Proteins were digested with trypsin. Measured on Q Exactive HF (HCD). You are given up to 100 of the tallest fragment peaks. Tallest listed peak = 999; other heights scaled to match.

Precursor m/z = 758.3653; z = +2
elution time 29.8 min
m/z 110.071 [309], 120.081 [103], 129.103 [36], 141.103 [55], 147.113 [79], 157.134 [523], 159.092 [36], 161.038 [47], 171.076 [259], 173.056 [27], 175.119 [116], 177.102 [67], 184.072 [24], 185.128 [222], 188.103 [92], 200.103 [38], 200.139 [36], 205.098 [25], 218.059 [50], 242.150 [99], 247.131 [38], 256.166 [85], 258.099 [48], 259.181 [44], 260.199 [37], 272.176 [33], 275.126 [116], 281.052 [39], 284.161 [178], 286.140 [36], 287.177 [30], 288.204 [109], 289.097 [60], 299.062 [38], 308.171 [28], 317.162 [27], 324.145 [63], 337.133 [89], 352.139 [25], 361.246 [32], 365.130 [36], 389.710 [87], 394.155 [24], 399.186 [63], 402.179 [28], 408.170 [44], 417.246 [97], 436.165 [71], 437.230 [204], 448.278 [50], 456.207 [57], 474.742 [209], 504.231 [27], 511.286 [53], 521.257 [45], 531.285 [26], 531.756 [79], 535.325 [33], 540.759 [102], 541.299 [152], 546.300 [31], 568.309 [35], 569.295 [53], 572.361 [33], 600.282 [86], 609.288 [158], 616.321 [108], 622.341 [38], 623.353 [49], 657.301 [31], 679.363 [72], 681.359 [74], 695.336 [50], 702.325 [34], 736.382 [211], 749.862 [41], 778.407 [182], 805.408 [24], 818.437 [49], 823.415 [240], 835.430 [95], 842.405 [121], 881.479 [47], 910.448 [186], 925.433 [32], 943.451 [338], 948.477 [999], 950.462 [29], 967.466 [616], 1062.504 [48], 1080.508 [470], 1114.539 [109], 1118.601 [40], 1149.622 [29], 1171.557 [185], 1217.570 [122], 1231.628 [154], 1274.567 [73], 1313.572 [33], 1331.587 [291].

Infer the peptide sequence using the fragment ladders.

The neutral mass calculated from the precursor m/z 758.3653 and charge 2+ is 1514.716 Da.

For the y series, read from the C-terminus and start from water plus a proton (19.018):
y1 147.113: +128.095 = K
y2 260.199: +113.086 = L/I
y3 361.246: +101.047 = T
y4 448.278: +87.032 = S
y6 622.341: +174.063 = a mass that would fit S + S
y7 679.363: +57.022 = G
y8 736.382: +57.019 = G
y9 823.415: +87.033 = S
y10 910.448: +87.033 = S
y11 967.466: +57.018 = G
y12 1114.539: +147.073 = F
y13 1171.557: +57.018 = G
y14 1274.567: +103.010 = C
y15 1331.587: +57.020 = G
What is left from the last y ion to MH+: 184.14 = a gap that may be A + L/I (this step gives no order)

b series from the N-terminal end, starting value H+ (1.007):
b2 185.128: +184.121 = a gap that may be A + L/I (this step gives no order)
b3 242.150: +57.022 = G
b 402.179: +160.029 = a mass that would fit C(+57.02)

So far the sequence reads (184.121 Da)GCGFGSSGG(174.063 Da)STLK, with masses in place of the unread parts. Each L may be isoleucine.

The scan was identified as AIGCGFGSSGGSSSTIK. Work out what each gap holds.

The gap of 184.121 is AI, calculated 184.121.
The gap of 174.063 is SS, calculated 174.064.
Total: 1514.704 Da calculated, 1514.716 Da from the precursor.

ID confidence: strong, 90%
Matched peaks: imm(F) 120.081, y1-H2O 129.103, y1 147.113, a2 157.134, b2 185.128, internal-GCG 218.059, b3 242.150, y2 260.199, y3 361.246, internal-GCGF 365.130, b5 402.179, y4 448.278, y6 622.341, y15-H2O++ 657.301, y7 679.363, y8 736.382, y9-H2O 805.408, y9 823.415, y10 910.448, y11 967.466, y12 1114.539, y13 1171.557, y14 1274.567, y15-H2O 1313.572, y15 1331.587